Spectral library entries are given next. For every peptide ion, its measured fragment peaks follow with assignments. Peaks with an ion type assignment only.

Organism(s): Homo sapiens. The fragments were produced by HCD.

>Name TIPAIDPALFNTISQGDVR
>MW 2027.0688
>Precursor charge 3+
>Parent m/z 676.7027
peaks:
101.072|83 Imm-Q
120.082|773 Imm-F
141.103|183 int(PA-CO)
169.098|298 int(PA)
173.129|56 int(IS-CO)
175.120|62 y1
185.128|59 int(AI)
187.145|921 a2
197.128|48 b2-H2O
201.124|132 int(IS)
215.139|289 b2
216.098|80 int(NT)
274.188|548 y2
279.133|45 y5-NH3++
282.183|70 int(IPA)
284.126|72 int(DPA)
397.209|526 int(PAID)
429.234|48 y8-H2O++
446.237|70 y4
565.300|210 int(PAIDPA)
574.296|134 y5
661.328|1000 y6
766.879|52 y14++
774.412|228 y7
823.440|57 y15++
875.458|170 y8
907.486|76 y17++
972.482|52 y9-NH3
989.499|171 y9
1136.565|60 y10
1417.742|66 y13
Reliability: 0.99

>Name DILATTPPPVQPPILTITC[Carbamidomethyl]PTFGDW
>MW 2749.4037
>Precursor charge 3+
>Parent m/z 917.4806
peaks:
101.072|160 Imm-Q
120.081|497 Imm-F
133.043|98 Imm-C(cam)
159.092|324 Imm-W
181.097|188 int(TP-H2O)
199.108|109 int(TP)
201.124|354 a2
205.097|873 y1
229.119|442 b2
308.198|173 int(PPI)
320.124|671 y2
342.203|545 b3
359.138|114 y3-H2O
377.145|142 y3
391.234|280 int(PPPV)
413.244|294 b4
421.281|210 int(PPIL)
422.241|125 int(PPVQ)
496.281|194 b5-H2O
514.289|134 b5
518.226|593 int(PTFGD)
519.294|1000 int(PPPVQ)
522.332|121 int(PPILT)
524.214|234 y4
597.325|565 b6-H2O
615.333|144 b6
635.416|120 int(PPILTI)
722.313|941 y6
882.335|154 y7
1115.611|184 b11-H2O
1133.618|168 b11
Reliability: 0.99

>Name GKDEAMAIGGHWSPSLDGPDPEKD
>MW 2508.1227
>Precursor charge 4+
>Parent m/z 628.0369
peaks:
127.086|63 int(GP-CO)
134.044|83 y1
155.081|52 int(GP)
185.091|96 int(SP)
186.123|111 b2
199.107|61 int(PE-CO)
213.086|165 int(PD)
227.102|181 int(PE)
244.620|111 y4++
245.075|49 int(DE)
262.139|337 y2
270.107|127 int(DGP)
316.113|71 int(DEA)
350.659|332 y6++
355.196|237 int(PEK)
379.170|138 y7++
413.202|115 int(PSLD)
430.192|56 b4
438.184|54 int(GGHW)
470.222|86 y4-H2O
488.233|1000 y4
501.229|110 b5
603.259|174 y5
614.261|53 b6-H2O
632.270|126 b6
661.798|87 b13-H2O++
670.803|330 b13++
700.311|240 y6
703.304|286 b7
753.840|376 b15-H2O++
757.333|351 y7
762.844|328 b15++
816.389|127 b8
819.381|56 b16++
819.885|64 b16++ M+1
854.349|104 y8-H2O
872.359|324 y8
876.901|63 b17++
1340.601|78 b13
Reliability: 0.99